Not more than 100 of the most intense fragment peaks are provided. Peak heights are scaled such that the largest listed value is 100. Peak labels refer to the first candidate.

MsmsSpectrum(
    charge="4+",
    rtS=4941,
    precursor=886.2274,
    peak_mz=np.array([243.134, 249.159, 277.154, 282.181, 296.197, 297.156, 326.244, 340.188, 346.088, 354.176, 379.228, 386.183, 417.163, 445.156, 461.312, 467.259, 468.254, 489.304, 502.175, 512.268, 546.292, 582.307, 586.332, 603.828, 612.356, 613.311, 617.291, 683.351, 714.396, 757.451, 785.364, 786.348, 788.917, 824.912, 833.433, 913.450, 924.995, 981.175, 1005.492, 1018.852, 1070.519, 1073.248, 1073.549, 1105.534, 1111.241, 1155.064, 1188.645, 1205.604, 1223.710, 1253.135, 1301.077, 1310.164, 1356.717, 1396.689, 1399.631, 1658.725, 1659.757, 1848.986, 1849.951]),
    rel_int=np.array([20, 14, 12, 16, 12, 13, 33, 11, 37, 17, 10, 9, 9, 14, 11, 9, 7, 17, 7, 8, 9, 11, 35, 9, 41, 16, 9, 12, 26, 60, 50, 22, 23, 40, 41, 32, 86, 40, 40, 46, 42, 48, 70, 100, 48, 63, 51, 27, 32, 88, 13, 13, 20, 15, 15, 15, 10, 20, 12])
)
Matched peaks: {"b3": 326.24, "int. PEL": 340.19, "y3-17": 354.18, "a4": 461.31, "b4": 489.30, "y6": 613.31, "b14-18^2": 788.92, "y9": 913.45, "y17^2": 925.00, "b10": 1188.65, "y17": 1848.99}
Best hit: VLLYLMSPRDPAHTVPELIELLQKGDGNAHSK (probable, 90%)
Formula: C158H257N43O47S
Calculated mass: 3540.8763 Da
Explained intensity: 19%
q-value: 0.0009
Source protein: Pumilio homolog 3 (Pum3, Q8BKS9)
Measured neutral mass: 3540.880 Da

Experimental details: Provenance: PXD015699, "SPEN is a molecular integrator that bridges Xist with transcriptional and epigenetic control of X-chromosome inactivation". The sample was obtained from Mus musculus. Recorded for this sample: material: nuclear extract; extract: GFP-trap immunoprecipitate. Protein digestion was performed with trypsin. Mass spectrometer: Q Exactive HF-X. Fragmentation method: HCD.